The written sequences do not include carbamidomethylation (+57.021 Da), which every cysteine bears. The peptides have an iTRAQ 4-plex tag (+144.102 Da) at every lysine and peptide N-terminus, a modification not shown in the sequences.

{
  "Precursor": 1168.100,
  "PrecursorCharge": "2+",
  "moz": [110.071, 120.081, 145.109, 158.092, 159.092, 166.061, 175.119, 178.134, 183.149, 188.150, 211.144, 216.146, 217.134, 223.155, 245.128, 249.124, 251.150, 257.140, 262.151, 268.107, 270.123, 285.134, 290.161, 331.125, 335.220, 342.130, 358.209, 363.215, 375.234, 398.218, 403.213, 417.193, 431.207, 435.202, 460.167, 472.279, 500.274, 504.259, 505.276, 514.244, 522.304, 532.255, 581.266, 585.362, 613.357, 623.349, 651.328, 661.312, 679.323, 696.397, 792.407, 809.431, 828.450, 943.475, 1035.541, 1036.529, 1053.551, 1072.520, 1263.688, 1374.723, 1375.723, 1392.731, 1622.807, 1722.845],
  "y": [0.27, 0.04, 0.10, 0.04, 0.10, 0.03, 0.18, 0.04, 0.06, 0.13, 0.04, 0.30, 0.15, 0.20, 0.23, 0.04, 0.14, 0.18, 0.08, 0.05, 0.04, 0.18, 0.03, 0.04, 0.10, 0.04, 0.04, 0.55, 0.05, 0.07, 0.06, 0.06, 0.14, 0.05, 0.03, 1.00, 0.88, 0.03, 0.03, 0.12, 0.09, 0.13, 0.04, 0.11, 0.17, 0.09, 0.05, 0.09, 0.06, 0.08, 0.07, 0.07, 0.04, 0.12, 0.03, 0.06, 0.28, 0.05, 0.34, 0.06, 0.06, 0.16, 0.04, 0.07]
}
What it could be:
* AFHITNDEPIPFWTFLSR: 99%
Mods: only the fixed ones | Elemental formula: C109[13C]3H159N26[15N]O28 | Share of listed intensity explained: 93% | Cleavages seen: 14 of 17 | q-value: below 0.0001
Ion assignments:
m/z 110.07: H immonium
m/z 120.08: F immonium
m/z 145.11: whole tag
m/z 158.09: y1-NH3
m/z 159.09: W immonium
m/z 175.12: y1
m/z 183.15: int PI-CO
m/z 188.15: a1
m/z 211.14: int PI
m/z 216.15: b1
m/z 217.13: int PF-CO
m/z 223.16: int HI-CO
m/z 245.13: int PF
m/z 249.12: int TF
m/z 251.15: int HI
m/z 257.14: int FH-CO
m/z 262.15: y2
m/z 285.13: int FH
m/z 331.13: int TND
m/z 335.22: a2
m/z 342.13: int DEP
m/z 358.21: y3-NH3
m/z 363.22: b2
m/z 375.23: y3
m/z 398.22: int FHI
m/z 417.19: int FWT-H2O
m/z 431.21: int PFW
m/z 435.20: int FWT
m/z 460.17: int TNDE
m/z 472.28: a3
m/z 500.27: b3
m/z 505.28: y4-NH3
m/z 522.30: y4
m/z 532.26: int PFWT
m/z 585.36: a4
m/z 613.36: b4
m/z 623.35: y5
m/z 679.32: int PFWTF
m/z 696.40: b5-H2O
m/z 792.41: y6-NH3
m/z 809.43: y6
m/z 828.45: b6
m/z 943.48: b7
m/z 1035.54: y8-H2O
m/z 1036.53: y8-NH3
m/z 1053.55: y8
m/z 1072.52: b8
m/z 1263.69: y10
m/z 1374.72: y11-H2O
m/z 1375.72: y11-H2O+i
m/z 1392.73: y11
m/z 1722.85: y14

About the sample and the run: The sample was obtained from Mus musculus. Conditions of this sample: material: sperm; itraq mix: Cmtm4 knockout and wild type. Digest: trypsin. Instrument for these spectra: Q Exactive.